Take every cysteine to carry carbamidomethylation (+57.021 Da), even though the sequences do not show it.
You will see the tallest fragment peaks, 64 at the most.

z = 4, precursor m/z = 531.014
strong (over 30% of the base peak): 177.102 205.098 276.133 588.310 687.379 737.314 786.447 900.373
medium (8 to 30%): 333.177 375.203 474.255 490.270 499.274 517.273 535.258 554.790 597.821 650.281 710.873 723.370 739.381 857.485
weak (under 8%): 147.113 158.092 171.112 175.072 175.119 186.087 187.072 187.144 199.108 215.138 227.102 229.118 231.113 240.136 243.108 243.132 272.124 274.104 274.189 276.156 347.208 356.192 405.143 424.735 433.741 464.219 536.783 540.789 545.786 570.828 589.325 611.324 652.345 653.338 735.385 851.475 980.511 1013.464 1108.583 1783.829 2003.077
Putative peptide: EKGHTVTIGGQLYSDAMGEK, probability 99%
Elemental formula: C90H145N25O32S; Monoisotopic mass: 2120.0208 Da; Protein match: Manganese-binding lipoprotein MntA (mntA, O34385); Protein positions: 264-283; Measured neutral mass: 2120.027 Da; Residues whose order the peaks leave open: E1-V6, T7-I8
Peaks accounted for: 737.314: y7; 900.373: y8; 554.790: b11^2+; 650.281: y6; 333.177: y3; 535.258: y5; 464.219: y4; 545.786: b11-18^2+; 980.511: b10; 274.104: internal-SDA; 424.735: b8-18^2+; 147.113: y1; 652.345: b6; 1013.464: y9; 240.136: b2-18; 1108.583: b11; 735.385: b7-18; 243.108: internal-GGQ; 356.192: internal-IGGQ; 433.741: b8^2+; 611.324: b12^2+; 276.156: y2; 405.143: internal-SDAM
Looks chimeric with: GFAVVANEVR (2+, m/z 531.29): 175.119: y1; 205.098: b2; 274.189: y2; 276.133: b3; 375.203: b4; 517.273: y4; 588.310: y5; 687.379: y6; 786.447: y7; 857.485: y8

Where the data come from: The study covers Escherichia coli and Bacillus subtilis subsp. subtilis 6051-HGW. Benchmark for protein-based stable isotope probing: Escherichia coli and Bacillus subtilis pure cultures were grown to saturation labeling with glucose in which 0 to 10% was replaced by single-carbon labeled 13C2 glucose (eight levels, triplicate cultures). Proteomes were measured to test algorithms estimating 13C content of peptides. Sample conditions: strain: ATCC 6051; material: cells; medium: Bacillus minimal medium with glucose; treatment: glucose-2-13C labeling; dose: 0% 13C2 glucose (natural abundance). Digestion enzyme: trypsin. Fragment spectra were generated by HCD and measured on Q Exactive Plus.